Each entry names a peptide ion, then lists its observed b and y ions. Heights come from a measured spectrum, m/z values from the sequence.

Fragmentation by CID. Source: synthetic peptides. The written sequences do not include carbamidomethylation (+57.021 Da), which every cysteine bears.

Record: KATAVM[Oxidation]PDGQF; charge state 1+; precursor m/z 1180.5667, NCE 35
<pre>
471.2926(100) <b5>;
563.2460(490) <y5>;
618.3279(519) <b6>;
710.2814(330) <y6>;
715.3807(50) <b7>;
809.3498(90) <y7>;
830.4077(999) <b8>;
880.3869(60) <y8>;
887.4291(130) <b9>;
981.4346(190) <y9>;
1015.4877(809) <b10>;
1052.4717(220) <y10>
</pre>

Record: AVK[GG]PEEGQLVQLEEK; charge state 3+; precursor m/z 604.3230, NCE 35
<pre>
171.1128(10) <b2>;
203.1026(10) <y3²⁺>;
207.1290(10) <b3²⁺>;
276.1554(130) <y2>;
323.6740(40) <y5²⁺>;
373.2082(80) <y6²⁺>;
384.6980(20) <b6²⁺>;
405.1980(170) <y3>;
413.2507(689) <b3>;
429.7502(110) <y7²⁺>;
477.2380(160) <b8²⁺>;
493.7795(60) <y8²⁺>;
510.3035(30) <b4>;
518.2820(230) <y4>;
522.2902(110) <y9²⁺>;
533.7800(779) <b9²⁺>;
583.3142(699) <b10²⁺>;
586.8115(240) <y10²⁺>;
639.3461(90) <b5>;
646.3406(450) <y5>;
647.3435(330) <b11²⁺>;
651.3328(50) <y11²⁺>;
699.8592(999) <y12²⁺>;
703.8856(250) <b12²⁺>;
745.4091(539) <y6>;
768.3887(500) <b6>;
820.9282(809) <y13²⁺>;
825.4101(70) <b7>;
832.9282(200) <b14²⁺>;
858.4931(230) <y7>;
870.4623(10) <y14²⁺>;
953.4687(50) <b8>;
986.5517(20) <y8>;
1043.5731(30) <y9>;
1066.5527(60) <b9>;
1165.6212(40) <b10>
</pre>

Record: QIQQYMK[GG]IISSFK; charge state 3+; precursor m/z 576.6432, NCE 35
<pre>
242.1499(30) <b2>;
291.1683(20) <y5²⁺>;
294.1812(60) <y2>;
347.7103(30) <y6²⁺>;
370.2085(20) <b3>;
381.2133(200) <y3>;
468.2453(999) <y4>;
498.2671(30) <b4>;
517.7581(20) <b7²⁺>;
534.2995(260) <y8²⁺>;
581.3293(350) <y5>;
615.8312(290) <y9²⁺>;
630.8421(20) <b9²⁺>;
661.3304(50) <b5>;
674.3581(20) <b10²⁺>;
679.8605(170) <y10²⁺>;
694.4134(559) <y6>;
717.8741(20) <b11²⁺>;
743.8898(150) <y11²⁺>;
791.4083(50) <b12²⁺>;
792.3709(90) <b6>;
800.4318(30) <y12²⁺>;
936.5513(100) <y7>;
1067.5918(20) <y8>
</pre>

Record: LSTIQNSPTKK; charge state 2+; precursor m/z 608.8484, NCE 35
<pre>
201.1234(30) <b2>;
275.2078(40) <y2>;
302.1711(60) <b3>;
376.2554(40) <y3>;
401.7245(50) <y7²⁺>;
415.2551(50) <b4>;
458.2665(190) <y8²⁺>;
473.3082(300) <y4>;
508.7904(999) <y9²⁺>;
535.7957(20) <b10²⁺>;
543.3137(190) <b5>;
552.3064(789) <y10²⁺>;
560.3402(300) <y5>;
657.3566(150) <b6>;
674.3832(629) <y6>;
744.3887(70) <b7>;
802.4418(819) <y7>;
915.5258(330) <y8>;
942.4891(30) <b9>;
1016.5735(190) <y9>;
1070.5841(140) <b10>;
1103.6055(50) <y10>
</pre>

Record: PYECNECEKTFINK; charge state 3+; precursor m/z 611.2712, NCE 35
<pre>
261.1557(150) <y2>;
311.6816(20) <y5²⁺>;
374.2398(30) <y3>;
375.7291(20) <y6²⁺>;
390.1660(50) <b3>;
520.2657(90) <y8²⁺>;
521.3082(50) <y4>;
550.1966(40) <b4>;
584.7870(70) <y9²⁺>;
605.7288(60) <b9²⁺>;
622.3559(80) <y5>;
641.8085(40) <y10²⁺>;
656.2526(40) <b10²⁺>;
664.2396(20) <b5>;
721.8238(270) <y11²⁺>;
729.7869(30) <b11²⁺>;
750.4509(50) <y6>;
786.3451(999) <y12²⁺>;
793.2821(60) <b6>;
843.3503(110) <b13²⁺>;
867.8767(709) <y13²⁺>;
879.4935(30) <y7>;
953.3128(20) <b7>;
1039.5240(30) <y8>;
1082.3553(30) <b8>;
1210.4503(10) <b9>;
1311.4980(20) <b10>
</pre>

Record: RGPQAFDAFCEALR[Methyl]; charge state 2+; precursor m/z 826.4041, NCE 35
<pre>
373.2558(100) <y3>;
422.2090(20) <b8²⁺>;
439.2412(30) <b4>;
495.7432(30) <b9²⁺>;
502.2984(20) <y4>;
510.2783(30) <b5>;
575.7585(20) <b10²⁺>;
640.2798(50) <b11²⁺>;
657.3467(50) <b6>;
662.3290(30) <y5>;
675.7984(80) <b12²⁺>;
719.8428(20) <y12²⁺>;
748.3536(20) <y13²⁺>;
772.3737(989) <b7>;
809.3975(120) <y6>;
843.4108(70) <b8>;
880.4346(999) <y7>;
990.4792(130) <b9>;
995.4615(60) <y8>;
1142.5299(50) <y9>;
1150.5099(40) <b10>;
1213.5670(50) <y10>;
1279.5525(200) <b11>;
1350.5896(130) <b12>;
1438.6783(60) <y12>;
1463.6736(250) <b13>;
1495.6998(120) <y13>
</pre>

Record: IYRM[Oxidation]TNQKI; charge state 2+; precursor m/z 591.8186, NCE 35
<pre>
260.1969(160) <y2>;
277.1547(40) <b2>;
398.1945(40) <b6²⁺>;
433.2558(120) <b3>;
453.7449(200) <y7²⁺>;
462.2238(120) <b7²⁺>;
502.2984(40) <y4>;
526.2713(639) <b8²⁺>;
535.2766(999) <y8²⁺>;
580.2912(40) <b4>;
681.3389(120) <b5>;
795.3818(320) <b6>;
906.4825(120) <y7>;
923.4404(879) <b7>
</pre>

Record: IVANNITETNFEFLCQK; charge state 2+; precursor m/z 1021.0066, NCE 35
<pre>
398.2398(20) <b4>;
435.2020(360) <y3>;
512.2827(100) <b5>;
548.2861(270) <y4>;
593.7817(10) <y9²⁺>;
625.3668(180) <b6>;
695.3545(370) <y5>;
708.8268(40) <y11²⁺>;
726.4145(50) <b7>;
822.3903(20) <y13²⁺>;
824.3971(280) <y6>;
855.4570(100) <b8>;
879.4118(90) <y14²⁺>;
914.9304(260) <y15²⁺>;
956.5048(60) <b9>;
964.4645(20) <y16²⁺>;
971.4655(190) <y7>;
1070.5476(40) <b10>;
1085.5084(330) <y8>;
1186.5562(609) <y9>;
1217.6161(90) <b11>;
1315.5988(320) <y10>;
1346.6587(150) <b12>;
1416.6464(999) <y11>;
1493.7271(80) <b13>;
1529.7305(140) <y12>;
1606.8112(140) <b14>;
1643.7734(70) <y13>;
1757.8163(20) <y14>;
1766.8418(30) <b15>;
1828.8534(20) <y15>;
1894.9004(20) <b16>
</pre>

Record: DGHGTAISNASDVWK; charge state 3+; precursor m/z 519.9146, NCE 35
<pre>
317.6634(37) <y5²⁺>;
326.6561(137) <b7²⁺>;
333.1921(75) <y2>;
353.1819(25) <y6²⁺>;
370.1721(162) <b8²⁺>;
410.2034(200) <y7²⁺>;
427.1936(162) <b9²⁺>;
432.2605(37) <y3>;
453.7194(999) <y8²⁺>;
462.7121(687) <b10²⁺>;
468.1837(12) <b5>;
506.2281(87) <b11²⁺>;
510.2614(312) <y9²⁺>;
539.2208(162) <b6>;
547.2875(150) <y4>;
563.7416(37) <b12²⁺>;
596.3038(25) <y11²⁺>;
613.2758(100) <b13²⁺>;
634.3195(699) <y5>;
652.3049(412) <b7>;
693.3441(50) <y13²⁺>;
705.3566(275) <y6>;
706.3155(162) <b14²⁺>;
721.8548(37) <y14²⁺>;
739.3369(112) <b8>;
819.3995(137) <y7>;
853.3799(37) <b9>;
906.4316(137) <y8>;
924.4170(12) <b10>
</pre>

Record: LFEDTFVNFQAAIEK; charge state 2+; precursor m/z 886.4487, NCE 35
<pre>
261.1598(30) <b2>;
276.1554(60) <y2>;
389.2395(140) <y3>;
390.2024(50) <b3>;
460.2766(150) <y4>;
505.2293(100) <b4>;
531.3137(210) <y5>;
606.2770(140) <b5>;
634.3377(20) <y11²⁺>;
659.3723(220) <y6>;
691.8512(10) <y12²⁺>;
753.3454(300) <b6>;
756.3724(160) <y13²⁺>;
806.4407(290) <y7>;
829.9067(50) <y14²⁺>;
852.4138(350) <b7>;
920.4836(999) <y8>;
966.4567(90) <b8>;
1019.5520(789) <y9>;
1113.5251(100) <b9>;
1166.6205(440) <y10>;
1241.5837(110) <b10>;
1267.6681(150) <y11>;
1312.6208(90) <b11>;
1382.6951(150) <y12>;
1383.6580(230) <b12>;
1496.7421(160) <b13>;
1511.7377(90) <y13>;
1625.7845(60) <b14>
</pre>

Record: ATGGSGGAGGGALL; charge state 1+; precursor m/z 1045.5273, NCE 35
<pre>
487.2875(49) <y6>;
558.3246(73) <y7>;
559.2471(73) <b8>;
615.3461(49) <y8>;
616.2686(49) <b9>;
672.3675(146) <y9>;
673.2900(73) <b10>;
730.3115(97) <b11>;
759.3995(73) <y10>;
801.3486(414) <b12>;
816.4210(146) <y11>;
873.4424(560) <y12>;
914.4326(999) <b13>
</pre>